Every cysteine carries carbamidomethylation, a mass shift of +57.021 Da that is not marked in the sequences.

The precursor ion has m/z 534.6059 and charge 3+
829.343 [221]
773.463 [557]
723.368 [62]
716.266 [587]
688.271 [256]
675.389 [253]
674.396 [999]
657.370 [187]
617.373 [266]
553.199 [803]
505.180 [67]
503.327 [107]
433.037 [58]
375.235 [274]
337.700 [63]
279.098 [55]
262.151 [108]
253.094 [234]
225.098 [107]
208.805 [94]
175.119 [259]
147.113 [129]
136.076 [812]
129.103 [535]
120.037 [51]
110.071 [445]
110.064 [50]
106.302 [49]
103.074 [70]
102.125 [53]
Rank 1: [+27.9949]-SHGQDYLVGNKLSR
How sure: 75%
Alternatives: S[+27.9949]HGQDYLVGNKLSR, probability 10%
Observed mass: 1600.796 Da
What each peak is (top candidate): y1 = 175.12 | y2 = 262.15 | y3 = 375.24 | y4 = 503.33 | y5 = 617.37 | y6 = 674.40 | y6++ = 337.70 | y7 = 773.46 | b2 = 253.09 | b5 = 553.20 | b6 = 716.27 | b7 = 829.34 | y6-NH3 = 657.37 | a2 = 225.10 | a6 = 688.27 | int. DY = 279.10 | imm(H) = 110.07 | imm(Y) = 136.08

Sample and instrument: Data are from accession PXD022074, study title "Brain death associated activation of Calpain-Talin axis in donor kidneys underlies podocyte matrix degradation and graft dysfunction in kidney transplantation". The biological source of the sample is Homo sapiens. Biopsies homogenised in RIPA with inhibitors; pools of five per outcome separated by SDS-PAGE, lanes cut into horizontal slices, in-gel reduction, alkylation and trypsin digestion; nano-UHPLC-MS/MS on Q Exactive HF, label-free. Sample conditions: run type: fraction series; material: kidney cortex biopsy, pooled; fraction: gel slice 19. Digestion was done with trypsin. Mass spectrometer used: Q Exactive HF.